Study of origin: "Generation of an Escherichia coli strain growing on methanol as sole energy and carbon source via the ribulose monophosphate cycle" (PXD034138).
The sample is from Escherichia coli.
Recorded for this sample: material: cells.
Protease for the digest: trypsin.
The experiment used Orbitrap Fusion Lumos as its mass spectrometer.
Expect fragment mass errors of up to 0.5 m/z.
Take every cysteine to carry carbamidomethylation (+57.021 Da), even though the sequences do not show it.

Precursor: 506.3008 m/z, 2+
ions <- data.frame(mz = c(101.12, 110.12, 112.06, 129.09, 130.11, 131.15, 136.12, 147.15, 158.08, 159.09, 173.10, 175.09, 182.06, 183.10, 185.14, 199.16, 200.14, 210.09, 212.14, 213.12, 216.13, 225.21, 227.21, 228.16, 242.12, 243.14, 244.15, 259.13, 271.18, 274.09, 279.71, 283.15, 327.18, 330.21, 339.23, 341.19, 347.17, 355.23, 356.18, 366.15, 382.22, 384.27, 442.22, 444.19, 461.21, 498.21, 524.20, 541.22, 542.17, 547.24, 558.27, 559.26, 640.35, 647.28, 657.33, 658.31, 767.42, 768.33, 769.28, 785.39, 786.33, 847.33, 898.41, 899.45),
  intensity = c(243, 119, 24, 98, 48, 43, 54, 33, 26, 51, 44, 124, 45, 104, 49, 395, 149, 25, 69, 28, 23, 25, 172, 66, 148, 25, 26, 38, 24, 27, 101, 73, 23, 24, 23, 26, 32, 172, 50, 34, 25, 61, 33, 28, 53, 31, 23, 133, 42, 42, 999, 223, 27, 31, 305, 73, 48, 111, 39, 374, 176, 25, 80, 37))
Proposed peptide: ILQVPNATR
Probability: 0.99
Chemical formula: C44H78N14O13
Theoretical neutral mass: 1010.5873 Da
Error: -0.2 ppm
Share of listed intensity explained: 66%
Organism: Escherichia coli
Observed mass: 1010.587 Da
Residues the ladder does not order: A7-T8
Assignments: 175.09 is y1 | 347.17 is y3 | 461.21 is y4 | 558.27 is y5 | 279.71 is y5^2 | 657.33 is y6 | 785.39 is y7 | 898.41 is y8 | 227.21 is b2 | 355.23 is b3 | 158.08 is y1-NH3 | 259.13 is y2-NH3 | 330.21 is y3-NH3 | 444.19 is y4-NH3 | 541.22 is y5-NH3 | 640.35 is y6-NH3 | 767.42 is y7-H2O | 768.33 is y7-NH3 | 647.28 is b6-H2O | 199.16 is a2 | 327.18 is a3 | 356.18 is b3 iso1 | 542.17 is y5-NH3 iso1 | 559.26 is y5 iso1 | 658.31 is y6 iso1 | 769.28 is y7-NH3 iso1 | 786.33 is y7 iso1 | 899.45 is y8 iso1